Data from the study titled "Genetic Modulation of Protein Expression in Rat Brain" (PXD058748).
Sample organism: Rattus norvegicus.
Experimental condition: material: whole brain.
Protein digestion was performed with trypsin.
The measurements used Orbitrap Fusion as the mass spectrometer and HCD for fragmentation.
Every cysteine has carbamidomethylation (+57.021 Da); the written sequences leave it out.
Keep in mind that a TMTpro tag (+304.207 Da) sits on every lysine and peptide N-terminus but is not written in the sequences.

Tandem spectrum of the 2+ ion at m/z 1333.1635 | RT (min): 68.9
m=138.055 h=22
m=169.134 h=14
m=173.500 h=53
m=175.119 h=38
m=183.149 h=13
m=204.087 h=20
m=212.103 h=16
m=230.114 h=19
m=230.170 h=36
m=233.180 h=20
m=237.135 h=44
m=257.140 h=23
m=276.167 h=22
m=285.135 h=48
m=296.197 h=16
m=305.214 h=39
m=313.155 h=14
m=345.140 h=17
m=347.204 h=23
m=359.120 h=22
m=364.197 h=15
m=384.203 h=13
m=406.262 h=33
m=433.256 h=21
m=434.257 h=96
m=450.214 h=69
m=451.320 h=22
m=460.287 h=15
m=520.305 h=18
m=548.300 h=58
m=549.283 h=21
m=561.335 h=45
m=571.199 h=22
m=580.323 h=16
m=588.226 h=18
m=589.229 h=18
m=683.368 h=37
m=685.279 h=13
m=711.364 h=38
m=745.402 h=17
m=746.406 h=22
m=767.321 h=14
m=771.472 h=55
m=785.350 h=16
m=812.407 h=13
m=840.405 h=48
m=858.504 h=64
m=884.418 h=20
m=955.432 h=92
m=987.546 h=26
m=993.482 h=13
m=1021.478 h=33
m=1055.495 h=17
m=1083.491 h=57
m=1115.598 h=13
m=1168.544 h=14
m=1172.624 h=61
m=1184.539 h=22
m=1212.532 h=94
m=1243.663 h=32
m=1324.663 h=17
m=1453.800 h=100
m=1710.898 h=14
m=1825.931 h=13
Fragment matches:
ion	m/z
y14	1453.800
b1	434.257
b7	1212.532
b5	955.432
y8	858.504
y11	1172.624
b2	548.300
b6	1083.491
y7	771.472
b4	840.405
y5	561.335
whole tag	305.214
y1	175.119
b3	711.364
a3	683.368
a1	406.262
y12	1243.663
y9	987.546
y3	347.204
y2	276.167
a7	1184.539
a2	520.305
p-NH3(2+)	1324.663
a6	1055.495
internal QES	345.140
y4	460.287
y16	1710.898
a4	812.407
y17	1825.931
y10	1115.598
Ranked matches:
1) ENYEDQEPLAGQESPITLATR, probability 0.99
Monoisotopic mass: 2664.3203 Da
Precursor error: -3.0 ppm
Explained intensity: 61%
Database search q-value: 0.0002
Protein match: Tankyrase 1 binding protein 1 (Tnks1bp1, D3ZF26)
Organism: Rattus norvegicus